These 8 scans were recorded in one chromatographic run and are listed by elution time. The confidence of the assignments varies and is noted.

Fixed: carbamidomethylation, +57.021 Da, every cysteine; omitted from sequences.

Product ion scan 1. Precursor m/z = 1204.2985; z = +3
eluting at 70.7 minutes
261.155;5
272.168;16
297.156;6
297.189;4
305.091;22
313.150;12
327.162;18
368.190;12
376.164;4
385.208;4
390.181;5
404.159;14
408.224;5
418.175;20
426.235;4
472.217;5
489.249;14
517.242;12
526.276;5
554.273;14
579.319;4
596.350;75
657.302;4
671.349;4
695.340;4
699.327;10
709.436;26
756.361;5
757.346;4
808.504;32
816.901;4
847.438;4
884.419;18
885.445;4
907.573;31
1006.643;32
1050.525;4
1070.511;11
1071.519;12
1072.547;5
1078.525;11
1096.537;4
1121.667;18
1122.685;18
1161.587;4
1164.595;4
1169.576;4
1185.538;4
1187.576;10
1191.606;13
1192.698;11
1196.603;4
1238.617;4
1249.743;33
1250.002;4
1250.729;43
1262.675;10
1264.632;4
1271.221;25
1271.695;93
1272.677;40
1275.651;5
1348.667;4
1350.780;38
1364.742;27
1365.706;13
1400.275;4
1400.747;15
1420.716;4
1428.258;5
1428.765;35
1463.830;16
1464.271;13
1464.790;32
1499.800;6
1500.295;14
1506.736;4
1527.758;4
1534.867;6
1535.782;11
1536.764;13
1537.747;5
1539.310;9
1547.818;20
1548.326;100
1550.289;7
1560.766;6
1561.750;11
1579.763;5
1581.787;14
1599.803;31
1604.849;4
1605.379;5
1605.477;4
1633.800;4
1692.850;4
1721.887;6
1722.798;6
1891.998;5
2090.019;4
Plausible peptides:
- VSGCLPAAGAWPPRGNEGLGEALTGADVVVIPAGVPR, probability 99%
Mods: only the fixed ones; Intensity explained: 41%; Bonds covered: 19 of 36
What each peak is: {"272.17": "y2", "297.16": "internal PAAG", "305.09": "internal SGC", "368.19": "internal PAAGA", "376.16": "a4", "385.21": "internal ADVV", "404.16": "b4", "418.18": "internal SGCL", "489.25": "a5", "517.24": "b5", "554.27": "internal PAAGAW", "579.32": "y6-NH3", "596.35": "y6", "709.44": "y7", "756.36": "b8", "808.50": "y8", "884.42": "b10", "907.57": "y9", "1006.64": "y10", "1070.51": "b11", "1071.52": "b11 iso1", "1121.67": "y11", "1192.70": "y12", "1249.74": "y13", "1262.68": "y26-NH3++", "1264.63": "b13", "1350.78": "y14", "1420.72": "b14", "1428.26": "y29++", "1463.83": "y15", "1534.87": "y16", "1539.31": "y32-NH3++", "1547.82": "y32++"}

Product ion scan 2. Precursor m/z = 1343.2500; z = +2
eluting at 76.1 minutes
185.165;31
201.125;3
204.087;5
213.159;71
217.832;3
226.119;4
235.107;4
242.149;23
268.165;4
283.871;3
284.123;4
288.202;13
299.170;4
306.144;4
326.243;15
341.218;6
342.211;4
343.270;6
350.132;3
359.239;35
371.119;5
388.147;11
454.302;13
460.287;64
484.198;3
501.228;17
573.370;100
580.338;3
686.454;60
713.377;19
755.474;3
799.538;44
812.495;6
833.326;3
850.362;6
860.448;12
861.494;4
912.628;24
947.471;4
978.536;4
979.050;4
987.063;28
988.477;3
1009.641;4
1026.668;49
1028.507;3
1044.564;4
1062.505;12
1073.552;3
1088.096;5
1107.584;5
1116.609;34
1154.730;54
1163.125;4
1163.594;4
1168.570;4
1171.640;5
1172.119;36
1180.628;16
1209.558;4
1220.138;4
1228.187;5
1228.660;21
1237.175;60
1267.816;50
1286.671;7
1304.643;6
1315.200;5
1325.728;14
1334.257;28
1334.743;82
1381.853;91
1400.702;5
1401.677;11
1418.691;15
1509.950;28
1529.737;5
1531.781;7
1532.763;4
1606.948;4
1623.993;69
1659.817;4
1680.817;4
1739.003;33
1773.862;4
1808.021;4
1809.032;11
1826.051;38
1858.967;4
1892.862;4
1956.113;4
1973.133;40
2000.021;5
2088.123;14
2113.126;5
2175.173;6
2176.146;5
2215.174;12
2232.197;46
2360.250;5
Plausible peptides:
- IVLQGSDFSDNKNLQNLLILTAIR, probability 99%
Mods: none; Intensity explained: 91%; Bonds covered: 21 of 23
What each peak is: {"185.17": "a2", "213.16": "b2", "235.11": "internal FS", "242.15": "internal LQ", "288.20": "y2", "299.17": "internal LQG", "326.24": "b3", "341.22": "internal VLQ", "342.21": "y3-NH3", "350.13": "internal SDF", "359.24": "y3", "388.15": "internal QGSD", "454.30": "b4", "460.29": "y4", "573.37": "y5", "580.34": "b6-H2O", "686.45": "y6", "713.38": "b7", "755.47": "y13++", "799.54": "y7", "812.50": "y14++", "860.45": "b8", "861.49": "y15-NH3++", "912.63": "y8", "947.47": "b9", "978.54": "y17-NH3++", "987.06": "y17++", "1009.64": "y9-NH3", "1026.67": "y9", "1044.56": "y18++", "1062.51": "b10", "1088.10": "y19++", "1107.58": "y20-H2O++", "1116.61": "y20++", "1154.73": "y10", "1171.64": "y21-H2O++", "1172.12": "y21-NH3++", "1180.63": "y21++", "1228.19": "y22-H2O++", "1228.66": "y22-NH3++", "1237.18": "y22++", "1267.82": "y11", "1304.64": "b12", "1334.26": "parent-H2O++", "1334.74": "parent-NH3++", "1381.85": "y12", "1401.68": "b13-NH3", "1418.69": "b13", "1509.95": "y13", "1531.78": "b14", "1606.95": "y14-NH3", "1623.99": "y14", "1659.82": "b15", "1739.00": "y15", "1773.86": "b16", "1808.02": "y16-H2O", "1809.03": "y16-NH3", "1826.05": "y16", "1956.11": "y17-NH3", "1973.13": "y17", "2000.02": "b18", "2088.12": "y18", "2113.13": "b19", "2175.17": "y19", "2215.17": "y20-NH3", "2232.20": "y20", "2360.25": "y21"}

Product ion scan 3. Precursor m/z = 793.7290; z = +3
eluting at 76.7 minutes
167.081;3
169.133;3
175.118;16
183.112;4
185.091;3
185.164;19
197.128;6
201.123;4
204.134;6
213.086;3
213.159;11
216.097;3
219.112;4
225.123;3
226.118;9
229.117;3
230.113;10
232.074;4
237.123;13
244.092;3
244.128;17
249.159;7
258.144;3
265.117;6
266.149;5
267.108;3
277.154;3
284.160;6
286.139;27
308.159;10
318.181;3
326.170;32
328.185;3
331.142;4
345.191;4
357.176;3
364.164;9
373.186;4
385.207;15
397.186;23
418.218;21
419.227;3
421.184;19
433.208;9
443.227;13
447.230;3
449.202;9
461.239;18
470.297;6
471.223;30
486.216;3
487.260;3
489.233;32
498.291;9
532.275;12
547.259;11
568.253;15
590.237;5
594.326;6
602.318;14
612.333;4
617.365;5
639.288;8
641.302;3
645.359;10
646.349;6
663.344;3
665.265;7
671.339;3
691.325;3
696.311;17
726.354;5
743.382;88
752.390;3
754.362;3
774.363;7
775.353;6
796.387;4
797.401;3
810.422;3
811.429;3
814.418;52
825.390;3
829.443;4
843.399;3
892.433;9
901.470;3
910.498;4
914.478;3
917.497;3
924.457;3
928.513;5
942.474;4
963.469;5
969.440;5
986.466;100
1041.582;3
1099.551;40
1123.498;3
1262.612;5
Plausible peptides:
- VIDGLFPSVLGGTCAVPGAFGCGK, probability 90%
Mods: only the fixed ones; Intensity explained: 28%; Bonds covered: 17 of 23
What each peak is: {"185.16": "a2", "204.13": "y2", "213.16": "b2", "216.10": "internal GGT", "226.12": "internal PGA", "266.15": "internal PSV-H2O", "284.16": "internal PSV", "286.14": "internal IDG", "318.18": "internal GLF", "328.19": "b3", "331.14": "internal CAV", "364.16": "y3", "373.19": "internal PGAF", "385.21": "b4", "397.19": "y8++", "421.18": "y4", "433.21": "internal DGLF", "470.30": "a5", "498.29": "b5", "568.25": "y5", "590.24": "internal PGAFGC", "617.37": "a6", "639.29": "y6", "645.36": "b6", "696.31": "y7", "811.43": "b8-H2O", "829.44": "b8", "892.43": "y9", "910.50": "b9-H2O", "928.51": "b9", "963.47": "y10", "1123.50": "y11"}

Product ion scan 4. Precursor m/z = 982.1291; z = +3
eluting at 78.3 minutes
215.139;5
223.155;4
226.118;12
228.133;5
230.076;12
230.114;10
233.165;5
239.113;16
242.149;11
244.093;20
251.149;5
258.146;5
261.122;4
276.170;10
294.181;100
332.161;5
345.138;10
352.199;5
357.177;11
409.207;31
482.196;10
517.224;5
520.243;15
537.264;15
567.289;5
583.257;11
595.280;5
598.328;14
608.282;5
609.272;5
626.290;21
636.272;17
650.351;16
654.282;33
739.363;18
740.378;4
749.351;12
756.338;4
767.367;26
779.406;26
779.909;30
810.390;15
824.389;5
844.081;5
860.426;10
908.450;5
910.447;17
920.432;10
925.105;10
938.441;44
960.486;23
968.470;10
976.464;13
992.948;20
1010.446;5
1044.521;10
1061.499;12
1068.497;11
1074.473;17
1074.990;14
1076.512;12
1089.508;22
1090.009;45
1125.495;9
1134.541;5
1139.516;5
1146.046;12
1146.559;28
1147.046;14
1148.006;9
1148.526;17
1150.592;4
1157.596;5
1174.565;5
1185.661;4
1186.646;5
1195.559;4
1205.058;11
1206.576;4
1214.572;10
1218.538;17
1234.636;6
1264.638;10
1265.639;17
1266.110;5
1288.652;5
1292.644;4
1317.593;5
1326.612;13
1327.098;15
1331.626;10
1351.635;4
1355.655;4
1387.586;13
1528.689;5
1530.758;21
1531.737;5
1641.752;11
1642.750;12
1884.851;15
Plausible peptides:
- ATAGDTHLGGEDFDNRLVDYFLQDFK, probability 99%
Mods: none; Intensity explained: 53%; Bonds covered: 14 of 25
What each peak is: {"226.12": "b3-H2O", "228.13": "internal LGG", "230.11": "internal TAG", "244.09": "internal AGD", "276.17": "y2-H2O", "294.18": "y2", "345.14": "internal TAGD", "352.20": "internal THL", "357.18": "internal LQD", "409.21": "y3", "517.22": "b6", "520.24": "y4-NH3", "537.26": "y4", "626.29": "a7", "636.27": "b7-H2O", "650.35": "y5", "654.28": "b7", "749.35": "b8-H2O", "767.37": "b8", "779.41": "y12++", "779.91": "y12++ iso1", "824.39": "b9", "910.45": "y14++", "960.49": "y7", "976.46": "parent-NH3+++", "992.95": "b19++", "1010.45": "b11", "1074.47": "b20++", "1089.51": "y18++", "1090.01": "y18++ iso1", "1125.50": "b12", "1139.52": "b21-NH3++", "1146.05": "y19++", "1148.01": "b21++", "1174.57": "y9", "1195.56": "b22-H2O++", "1214.57": "y20++", "1317.59": "b24-NH3++", "1387.59": "b14"}

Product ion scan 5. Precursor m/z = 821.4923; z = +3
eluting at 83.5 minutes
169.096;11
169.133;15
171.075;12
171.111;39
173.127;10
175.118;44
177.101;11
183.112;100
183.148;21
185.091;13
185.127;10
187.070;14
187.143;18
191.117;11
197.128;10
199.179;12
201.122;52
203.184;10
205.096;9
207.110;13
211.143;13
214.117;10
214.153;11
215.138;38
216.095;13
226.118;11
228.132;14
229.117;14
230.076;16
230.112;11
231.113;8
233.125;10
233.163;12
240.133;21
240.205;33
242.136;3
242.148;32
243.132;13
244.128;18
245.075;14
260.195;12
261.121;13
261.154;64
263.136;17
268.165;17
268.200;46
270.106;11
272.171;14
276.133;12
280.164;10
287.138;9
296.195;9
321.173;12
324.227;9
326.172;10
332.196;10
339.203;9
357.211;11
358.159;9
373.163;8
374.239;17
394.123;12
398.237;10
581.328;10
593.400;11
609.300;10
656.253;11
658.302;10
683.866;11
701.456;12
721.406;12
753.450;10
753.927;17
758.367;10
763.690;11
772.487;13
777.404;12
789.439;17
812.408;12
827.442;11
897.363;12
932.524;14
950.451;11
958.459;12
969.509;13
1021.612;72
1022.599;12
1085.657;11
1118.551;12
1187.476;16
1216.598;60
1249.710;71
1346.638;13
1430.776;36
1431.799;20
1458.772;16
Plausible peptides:
- RPLLIIAEDVEKEALATLILNK, probability 90%
Mods: none; Intensity explained: 22%; Bonds covered: 9 of 21
What each peak is: {"175.12": "b3-H2O++", "244.13": "y2-NH3", "261.15": "y2", "324.23": "internal PLL", "357.21": "y3-NH3", "374.24": "y3", "701.46": "y6", "753.93": "b13++", "772.49": "y7", "789.44": "b14++", "1021.61": "b9", "1085.66": "y10", "1249.71": "b11"}

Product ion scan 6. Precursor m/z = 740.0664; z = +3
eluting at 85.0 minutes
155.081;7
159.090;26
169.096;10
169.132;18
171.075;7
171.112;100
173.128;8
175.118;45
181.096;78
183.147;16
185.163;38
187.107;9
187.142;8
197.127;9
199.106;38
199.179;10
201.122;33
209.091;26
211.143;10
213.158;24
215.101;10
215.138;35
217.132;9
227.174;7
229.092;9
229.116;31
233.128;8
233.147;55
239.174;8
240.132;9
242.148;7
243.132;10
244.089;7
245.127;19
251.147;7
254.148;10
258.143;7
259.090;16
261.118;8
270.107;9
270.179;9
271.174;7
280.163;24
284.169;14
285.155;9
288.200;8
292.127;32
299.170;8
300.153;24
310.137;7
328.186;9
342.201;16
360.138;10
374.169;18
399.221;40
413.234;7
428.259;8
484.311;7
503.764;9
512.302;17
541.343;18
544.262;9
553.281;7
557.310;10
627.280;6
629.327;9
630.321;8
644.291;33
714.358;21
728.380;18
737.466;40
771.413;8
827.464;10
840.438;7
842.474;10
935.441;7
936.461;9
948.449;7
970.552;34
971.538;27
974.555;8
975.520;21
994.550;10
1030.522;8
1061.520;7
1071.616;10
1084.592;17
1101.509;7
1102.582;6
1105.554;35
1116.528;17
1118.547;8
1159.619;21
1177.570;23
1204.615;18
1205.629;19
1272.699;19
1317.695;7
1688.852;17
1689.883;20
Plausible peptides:
- VALDLSDLKGFLGTEEPTVIT, probability 90%
Mods: none; Intensity explained: 24%; Bonds covered: 8 of 20
What each peak is: {"171.11": "b2", "215.14": "y2-H2O", "233.15": "y2", "300.15": "internal ALD", "342.20": "internal LDL", "360.14": "internal TEE", "399.22": "b4", "413.23": "internal ALDL", "512.30": "b5", "714.36": "b7", "771.41": "b15-H2O++", "994.55": "b10-H2O", "1159.62": "b11", "1272.70": "b12", "1688.85": "b16"}

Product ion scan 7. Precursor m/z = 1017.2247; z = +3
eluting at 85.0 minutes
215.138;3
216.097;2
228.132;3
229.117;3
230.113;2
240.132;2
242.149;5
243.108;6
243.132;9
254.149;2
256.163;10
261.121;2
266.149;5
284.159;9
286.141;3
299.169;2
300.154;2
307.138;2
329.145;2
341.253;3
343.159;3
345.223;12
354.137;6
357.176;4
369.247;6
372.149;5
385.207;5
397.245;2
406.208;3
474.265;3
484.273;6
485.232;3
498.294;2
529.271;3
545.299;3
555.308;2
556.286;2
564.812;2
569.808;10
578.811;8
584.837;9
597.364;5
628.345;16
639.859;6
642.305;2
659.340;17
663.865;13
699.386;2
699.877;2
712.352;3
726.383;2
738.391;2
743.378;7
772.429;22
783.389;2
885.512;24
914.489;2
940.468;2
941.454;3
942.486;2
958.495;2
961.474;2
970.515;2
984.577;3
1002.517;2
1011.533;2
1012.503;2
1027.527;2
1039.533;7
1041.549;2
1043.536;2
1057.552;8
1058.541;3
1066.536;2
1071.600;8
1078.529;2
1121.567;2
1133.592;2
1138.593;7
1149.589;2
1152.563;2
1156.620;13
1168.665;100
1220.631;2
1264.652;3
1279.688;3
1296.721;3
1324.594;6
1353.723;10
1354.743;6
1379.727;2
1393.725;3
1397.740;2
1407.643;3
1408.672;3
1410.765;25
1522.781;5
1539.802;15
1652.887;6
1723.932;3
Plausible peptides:
- VVGIDLGTTNSVVAAIEGGQPSVIINAEGLR, probability 99%
Mods: none; Intensity explained: 72%; Bonds covered: 22 of 30
What each peak is: {"215.14": "internal IE-CO", "216.10": "internal TN", "228.13": "internal IN", "229.12": "internal ID", "242.15": "internal VAA", "243.11": "internal GGQ", "243.13": "internal IE", "256.16": "b3", "266.15": "internal PSV-H2O", "284.16": "internal PSV", "286.14": "internal GID", "299.17": "internal INA", "300.15": "internal IEG", "341.25": "a4", "345.22": "y3", "357.18": "internal IEGG", "369.25": "b4", "372.15": "internal EGGQ", "385.21": "internal VGID", "397.25": "internal PSVI", "474.27": "y4", "484.27": "b5", "545.30": "y5", "584.84": "y11++", "597.36": "b6", "639.86": "y12-H2O++", "642.31": "y6-NH3", "659.34": "y6", "772.43": "y7", "885.51": "y8", "970.52": "b10", "984.58": "y9", "1011.53": "parent-NH3+++", "1039.53": "b11-H2O", "1057.55": "b11", "1071.60": "y10", "1138.59": "b12-H2O", "1156.62": "b12", "1168.67": "y11", "1279.69": "y12-NH3", "1296.72": "y12", "1353.72": "y13", "1379.73": "b15-H2O", "1393.73": "y14-NH3", "1397.74": "b15", "1410.77": "y14", "1522.78": "y15-NH3", "1539.80": "y15", "1652.89": "y16", "1723.93": "y17"}

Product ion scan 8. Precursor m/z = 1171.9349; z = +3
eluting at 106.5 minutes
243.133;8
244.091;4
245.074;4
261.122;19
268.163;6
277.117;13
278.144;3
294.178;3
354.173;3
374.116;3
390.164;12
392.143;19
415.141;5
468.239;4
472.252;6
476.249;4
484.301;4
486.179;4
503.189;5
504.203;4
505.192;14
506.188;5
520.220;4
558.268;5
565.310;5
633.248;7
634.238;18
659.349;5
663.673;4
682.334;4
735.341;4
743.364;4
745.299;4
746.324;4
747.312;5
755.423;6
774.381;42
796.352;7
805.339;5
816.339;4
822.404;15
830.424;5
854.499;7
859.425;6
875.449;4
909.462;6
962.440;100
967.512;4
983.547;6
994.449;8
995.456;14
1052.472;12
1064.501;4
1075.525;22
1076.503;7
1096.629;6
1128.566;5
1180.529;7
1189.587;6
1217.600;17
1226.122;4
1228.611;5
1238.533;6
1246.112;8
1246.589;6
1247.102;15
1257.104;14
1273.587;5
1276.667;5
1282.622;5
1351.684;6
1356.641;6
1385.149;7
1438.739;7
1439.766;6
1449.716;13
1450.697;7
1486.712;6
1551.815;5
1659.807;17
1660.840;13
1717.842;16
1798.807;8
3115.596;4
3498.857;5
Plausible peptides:
- AKIEAELVEICNDILGIIEDSLIPNSTSEEAK, probability 60%
What each peak is: {"390.16": "internal NSTS", "503.19": "internal ICND", "743.36": "b13++", "755.42": "b7", "854.50": "b8", "962.44": "y9", "983.55": "b9", "1075.53": "y10", "1096.63": "b10", "1257.10": "y23-H2O++", "1276.67": "b23++"}

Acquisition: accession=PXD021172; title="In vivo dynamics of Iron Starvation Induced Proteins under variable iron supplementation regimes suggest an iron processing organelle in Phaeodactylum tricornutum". In terms of species, the sample is from Phaeodactylum tricornutum. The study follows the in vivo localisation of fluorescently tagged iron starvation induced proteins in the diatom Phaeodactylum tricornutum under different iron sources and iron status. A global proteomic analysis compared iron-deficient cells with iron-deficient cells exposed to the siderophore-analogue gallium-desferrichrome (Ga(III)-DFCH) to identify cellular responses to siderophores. The sample: material: cells. The protein sample was treated with trypsin for digestion. Instrument of acquisition: Q Exactive Plus.